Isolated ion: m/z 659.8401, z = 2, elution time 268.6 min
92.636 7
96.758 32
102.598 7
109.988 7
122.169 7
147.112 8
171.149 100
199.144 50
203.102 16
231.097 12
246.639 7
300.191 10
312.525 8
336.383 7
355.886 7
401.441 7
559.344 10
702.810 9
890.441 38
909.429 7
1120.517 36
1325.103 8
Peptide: VVTETDDAELVK [strong]
Modifications: none | Theoretical neutral mass: 1317.6664 Da | Precursor error: -0.6 ppm | Explained intensity: 70% | Protein match: Eukaryotic translation initiation factor 2 subunit 1 (TRIADDRAFT_27982, B3S196) | Protein positions: 275-286 | Stretches of unproven order: T5-D7, A8-V11
Peak annotations: a2 at 171.15, b2 at 199.14, y8 at 890.44, y10 at 1120.52, int TE-CO at 203.10, int TE at 231.10, b3 at 300.19, y5 at 559.34, y1 at 147.11

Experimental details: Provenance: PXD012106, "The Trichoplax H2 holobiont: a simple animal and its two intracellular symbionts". Taxon: Trichoplax sp. H2. Sample conditions: material: whole animals. The protein sample was treated with trypsin for digestion. The fragmentation method was HCD, and the measurements were made on Q Exactive.